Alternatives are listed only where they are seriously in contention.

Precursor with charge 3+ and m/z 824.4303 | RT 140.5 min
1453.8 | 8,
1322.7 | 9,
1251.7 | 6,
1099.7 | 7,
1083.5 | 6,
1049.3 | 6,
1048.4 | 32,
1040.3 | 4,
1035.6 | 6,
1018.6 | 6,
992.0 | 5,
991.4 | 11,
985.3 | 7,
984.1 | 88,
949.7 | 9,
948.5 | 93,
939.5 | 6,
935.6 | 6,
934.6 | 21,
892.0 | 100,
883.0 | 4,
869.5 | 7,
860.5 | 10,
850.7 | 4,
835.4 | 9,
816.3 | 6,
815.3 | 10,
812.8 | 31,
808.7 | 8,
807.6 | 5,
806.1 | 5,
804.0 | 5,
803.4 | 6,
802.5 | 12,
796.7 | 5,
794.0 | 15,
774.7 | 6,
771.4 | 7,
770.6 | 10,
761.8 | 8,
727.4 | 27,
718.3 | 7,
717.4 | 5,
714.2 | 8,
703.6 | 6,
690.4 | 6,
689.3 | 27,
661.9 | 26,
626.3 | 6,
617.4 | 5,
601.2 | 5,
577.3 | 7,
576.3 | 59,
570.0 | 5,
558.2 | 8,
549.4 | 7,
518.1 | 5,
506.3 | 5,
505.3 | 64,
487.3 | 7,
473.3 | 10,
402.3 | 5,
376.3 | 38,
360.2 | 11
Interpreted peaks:
376.3 → y1 +K[+229.1629]
505.3 → y2 +E
576.3 → y3 +A
689.3 → y4 +L
802.5 → y5 +I
601.2 → b4
714.2 → b5 +L
934.6 → b7 +GY
1035.6 → b8 +T
1251.7 → b10 +TD
626.3 → b10²⁺
1322.7 → b11 +A
661.9 → b11²⁺
1453.8 → b12 +M
727.4 → b12²⁺
770.6 → b13²⁺ +S
835.4 → b14²⁺ +E
892.0 → b15²⁺ +I
948.5 → b16²⁺ +L
984.1 → b17²⁺ +A
1048.4 → b18²⁺ +E
487.3 → y2-H2O
558.2 → y3-H2O
617.4 → b10-H2O²⁺
883.0 → b15-H2O²⁺
939.5 → b16-H2O²⁺
506.3 → y2+i
577.3 → y3+i
690.4 → y4+i
803.4 → y5+i
935.6 → b7+i
Best candidate: [+229.1629]-AGQDLGYTTDAMSEILAEK[+229.1629] (prob. 99%)
PTMs: a TMT 6/10/11-plex tag on the N-terminus and a TMT 6/10/11-plex tag on K19
Chemical formula: C101[13C]8H177N23[15N]2O37S
Calculated mass: 2470.2667 Da
Mass error: +1.0 ppm
Bonds covered: 13 of 18
Observed mass: 2470.269 Da
Order not shown by the fragments: A1-D4, G6-Y7, T9-D10

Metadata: Species sampled: Paratrimastix pyriformis. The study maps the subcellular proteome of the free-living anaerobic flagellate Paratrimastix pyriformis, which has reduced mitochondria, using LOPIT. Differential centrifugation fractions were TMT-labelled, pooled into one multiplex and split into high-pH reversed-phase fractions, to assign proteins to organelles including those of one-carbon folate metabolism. Experimental condition: material: cells; tmt channels: differential centrifugation subcellular fractions (LOPIT). Digestion enzyme: trypsin. Spectra were acquired by CID fragmentation; the instrument was Orbitrap Fusion. Low-resolution MS/MS; allow 0.5 m/z on fragment masses.